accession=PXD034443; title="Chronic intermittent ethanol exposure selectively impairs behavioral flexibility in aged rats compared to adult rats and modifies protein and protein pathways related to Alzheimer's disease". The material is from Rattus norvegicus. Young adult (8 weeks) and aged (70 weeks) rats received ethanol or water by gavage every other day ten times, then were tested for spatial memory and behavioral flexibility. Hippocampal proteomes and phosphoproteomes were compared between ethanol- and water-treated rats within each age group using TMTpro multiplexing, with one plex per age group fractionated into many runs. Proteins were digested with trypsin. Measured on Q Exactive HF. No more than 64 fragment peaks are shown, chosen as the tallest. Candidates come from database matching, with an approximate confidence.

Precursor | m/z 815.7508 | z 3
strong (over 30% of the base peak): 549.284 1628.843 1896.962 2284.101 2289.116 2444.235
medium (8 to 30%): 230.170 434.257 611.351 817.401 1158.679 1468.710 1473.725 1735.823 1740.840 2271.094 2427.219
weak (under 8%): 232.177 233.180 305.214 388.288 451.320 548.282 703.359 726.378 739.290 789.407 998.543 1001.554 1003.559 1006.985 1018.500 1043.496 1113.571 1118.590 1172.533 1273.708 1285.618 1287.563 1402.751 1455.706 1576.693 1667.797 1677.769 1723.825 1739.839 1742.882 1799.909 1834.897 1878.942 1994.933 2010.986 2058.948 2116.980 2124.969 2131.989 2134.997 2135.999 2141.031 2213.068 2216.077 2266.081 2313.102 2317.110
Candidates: {"(+304.21)-EDPGNPEEDK(+304.21)DC(+57.02)K(+304.21)": "99%"}
Mods: a TMTpro tag on the N-terminus, a TMTpro tag on K10, carbamidomethylation on C12 and a TMTpro tag on K13
Monoisotopic mass: 2444.2311 Da
Precursor mass error: -0.2 ppm
Explained intensity: 39%
Cleavages seen: 11 of 12
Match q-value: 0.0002
Fragment matches:
451.320: y1 +K(+304.21)
611.351: y2 +C(+57.02)
726.378: y3 +D
1158.679: y4 +K(+304.21)
1273.708: y5 +D
1402.751: y6 +E
1628.843: y8 +PE
1742.882: y9 +N
1799.909: y10 +G
1896.962: y11 +P
434.257: b1 +(+304.21)-E
549.284: b2 +D
703.359: b4 +PG
817.401: b5 +N
1043.496: b7 +PE
1172.533: b8 +E
1287.563: b9 +D
1834.897: b11 +K(+304.21)D
1994.933: b12 +C(+57.02)
1878.942: y11-H2O
789.407: a5
1018.500: internal-PEEDK(+304.21)D
305.214: tag ion